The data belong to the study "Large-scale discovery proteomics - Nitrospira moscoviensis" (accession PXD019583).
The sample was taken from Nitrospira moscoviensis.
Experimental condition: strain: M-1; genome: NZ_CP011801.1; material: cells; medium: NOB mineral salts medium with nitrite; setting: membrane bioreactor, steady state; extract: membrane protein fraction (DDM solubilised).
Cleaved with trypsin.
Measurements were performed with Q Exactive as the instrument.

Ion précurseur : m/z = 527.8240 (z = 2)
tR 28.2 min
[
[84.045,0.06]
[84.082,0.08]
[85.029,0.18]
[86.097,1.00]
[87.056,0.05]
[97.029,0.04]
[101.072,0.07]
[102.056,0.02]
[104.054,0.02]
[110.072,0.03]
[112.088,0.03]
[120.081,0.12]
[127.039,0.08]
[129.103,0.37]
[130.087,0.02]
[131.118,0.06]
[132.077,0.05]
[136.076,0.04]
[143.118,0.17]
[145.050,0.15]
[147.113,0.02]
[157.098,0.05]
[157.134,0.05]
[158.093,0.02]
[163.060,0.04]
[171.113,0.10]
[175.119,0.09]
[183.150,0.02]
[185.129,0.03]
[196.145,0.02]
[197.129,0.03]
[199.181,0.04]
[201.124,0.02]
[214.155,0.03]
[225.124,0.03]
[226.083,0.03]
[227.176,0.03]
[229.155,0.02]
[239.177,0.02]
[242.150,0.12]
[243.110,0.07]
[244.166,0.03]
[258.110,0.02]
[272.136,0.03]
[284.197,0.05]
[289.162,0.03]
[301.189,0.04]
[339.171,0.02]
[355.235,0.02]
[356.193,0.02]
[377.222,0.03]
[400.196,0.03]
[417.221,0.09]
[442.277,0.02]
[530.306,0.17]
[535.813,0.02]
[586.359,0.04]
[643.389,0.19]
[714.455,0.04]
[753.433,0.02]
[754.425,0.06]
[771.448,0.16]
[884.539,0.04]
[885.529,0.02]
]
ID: GLIQLLQNR
Estimated confidence: 99%
Modified residues: none
Molecular formula: C46H83N15O13
Calculated mass: 1053.6295 Da
Mass error: +3.8 ppm
Backbone bonds with an ion: 7 of 8
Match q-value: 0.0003
Protein: ADP/GDP-polyphosphate phosphotransferase (NITMOv2_3951, A0A0K2GHC4)
Order not fixed by the main ion series: G1-L2
Marked peaks: {"immonium Q-NH3": 84.045, "immonium L/I": 86.097, "immonium N": 87.056, "immonium Q": 101.072, "immonium R-NH3": 112.088, "a2": 143.118, "y1-NH3": 158.093, "b2": 171.113, "y1": 175.119, "internal-LI-CO": 199.181, "internal-IQ-CO": 214.155, "internal-LI": 227.176, "internal-IQ": 242.150, "internal-QN": 243.110, "y2-NH3": 272.136, "b3": 284.197, "y2": 289.162, "internal-LIQ": 355.235, "internal-LQN": 356.193, "y3-NH3": 400.196, "y3": 417.221, "y4": 530.306, "y5": 643.389, "y6-NH3": 754.425, "y6": 771.448, "y7": 884.539}